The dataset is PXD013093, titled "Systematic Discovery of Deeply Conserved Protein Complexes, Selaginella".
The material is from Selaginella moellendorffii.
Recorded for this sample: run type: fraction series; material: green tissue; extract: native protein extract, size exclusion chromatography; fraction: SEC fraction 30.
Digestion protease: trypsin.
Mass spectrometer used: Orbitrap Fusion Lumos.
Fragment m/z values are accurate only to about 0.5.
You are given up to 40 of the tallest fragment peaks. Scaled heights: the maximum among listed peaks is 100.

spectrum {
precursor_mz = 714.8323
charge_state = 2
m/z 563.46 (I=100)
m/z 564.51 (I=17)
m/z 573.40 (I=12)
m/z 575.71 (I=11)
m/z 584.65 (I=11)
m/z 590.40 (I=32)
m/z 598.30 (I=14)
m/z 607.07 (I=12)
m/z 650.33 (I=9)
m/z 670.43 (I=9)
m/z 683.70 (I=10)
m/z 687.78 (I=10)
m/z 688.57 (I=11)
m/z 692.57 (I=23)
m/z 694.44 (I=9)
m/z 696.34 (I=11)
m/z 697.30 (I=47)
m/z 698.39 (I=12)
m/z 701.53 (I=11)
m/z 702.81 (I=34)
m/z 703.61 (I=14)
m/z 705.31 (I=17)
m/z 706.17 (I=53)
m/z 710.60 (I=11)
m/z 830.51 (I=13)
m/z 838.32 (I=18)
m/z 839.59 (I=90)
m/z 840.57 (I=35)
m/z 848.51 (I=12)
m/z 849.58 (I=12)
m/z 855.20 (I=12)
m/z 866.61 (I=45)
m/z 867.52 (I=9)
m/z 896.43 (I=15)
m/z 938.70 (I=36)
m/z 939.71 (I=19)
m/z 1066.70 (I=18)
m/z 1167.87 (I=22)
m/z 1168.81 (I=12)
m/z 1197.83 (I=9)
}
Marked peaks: {"563.46": "y5", "839.59": "y7", "706.17": "precursor-H2O^2", "866.61": "b7", "938.70": "y8", "840.57": "y7 M+1", "590.40": "b5", "1167.87": "y10", "939.71": "y8 M+1", "1066.70": "y9", "564.51": "y5 M+1", "573.40": "b5-NH3", "848.51": "b7-H2O", "1168.81": "y10 M+1", "701.53": "b6-H2O", "584.65": "y10^2", "710.60": "y6", "867.52": "b7 M+1", "1197.83": "b10"}
Sequence: C[Carbamidomethyl]TTQVEFPSFGR (near certain, 99%)
Modifications: carbamidomethylation on C1 | Calculated mass: 1427.6503 Da | Matched intensity: 63% | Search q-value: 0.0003 | Protein match: Uncharacterized protein (SELMODRAFT_184437, D8R484)